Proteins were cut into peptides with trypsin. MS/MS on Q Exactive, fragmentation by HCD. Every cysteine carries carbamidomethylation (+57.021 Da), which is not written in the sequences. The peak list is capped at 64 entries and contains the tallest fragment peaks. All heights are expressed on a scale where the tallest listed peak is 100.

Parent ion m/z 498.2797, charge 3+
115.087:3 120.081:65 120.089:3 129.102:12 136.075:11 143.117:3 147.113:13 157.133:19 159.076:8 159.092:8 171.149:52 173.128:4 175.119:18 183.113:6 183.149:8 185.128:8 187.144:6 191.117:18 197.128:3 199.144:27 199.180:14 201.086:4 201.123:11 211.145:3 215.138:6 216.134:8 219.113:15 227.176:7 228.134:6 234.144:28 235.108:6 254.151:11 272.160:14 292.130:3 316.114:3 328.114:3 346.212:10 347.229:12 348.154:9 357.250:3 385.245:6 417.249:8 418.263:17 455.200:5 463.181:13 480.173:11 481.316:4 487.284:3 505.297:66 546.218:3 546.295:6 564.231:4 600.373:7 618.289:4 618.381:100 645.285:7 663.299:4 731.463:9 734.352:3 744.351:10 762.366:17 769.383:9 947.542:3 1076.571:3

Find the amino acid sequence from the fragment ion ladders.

Taking the precursor at m/z 498.2797 with its charge of 3+, we get a neutral mass of 1491.817 Da.

y ions read from the C-terminal end; the starting point is water plus a proton (19.018):
y1 147.113: +128.095 = K
y2 234.144: +87.031 = S
y3 347.229: +113.085 = L/I
y4 418.263: +71.034 = A
y5 505.297: +87.034 = S
y6 618.381: +113.084 = L/I
y7 731.463: +113.082 = L/I
y9 947.542: +216.079 = a gap that could be D + T, or E + S
The gap from the last y ion to the whole peptide (MH+) is 545.28, which corresponds to a gap of unknown composition

b series, read from the N-terminus, starting from a proton (1.007):
b2 199.144: +198.137 = maybe V + V
b3 346.212: +147.068 = F
b4 417.249: +71.037 = A
b5 546.295: +129.046 = E
b7 762.366: +216.071 = a gap that could be D + T, or E + S

These singly charged ions give only part of the sequence: [gap 198.137]FAE[gap 216.071]LLSALSK. L is written for L/I.

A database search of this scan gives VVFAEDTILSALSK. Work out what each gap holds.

VV accounts for the 198.137 gap (calc. 198.137).
DT accounts for the 216.071 gap (calc. 216.075).
Total: 1491.818 Da calculated, 1491.817 Da from the precursor.

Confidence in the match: very high
What each peak is:
mz,ion
120.081,immonium F
129.102,y1-H2O
147.113,y1
157.133,internal-AL-CO
159.076,internal-SA
171.149,a2
185.128,internal-AL
187.144,internal-TI-CO
191.117,internal-FA-CO
197.128,internal-TI-H2O
199.144,b2
199.180,internal-IL-CO
201.086,internal-AE
201.123,y4-NH3 2+
215.138,internal-TI
216.134,y2-H2O
219.113,internal-FA
227.176,internal-IL
234.144,y2
254.151,internal-LSA-H2O
272.160,internal-LSA
316.114,internal-AED
346.212,b3
347.229,y3
348.154,internal-FAE
385.245,internal-ILSA
417.249,b4
418.263,y4
463.181,internal-FAED
487.284,y5-H2O
505.297,y5
546.295,b5
600.373,y6-H2O
618.381,y6
731.463,y7
744.351,b7-H2O
762.366,b7
947.542,y9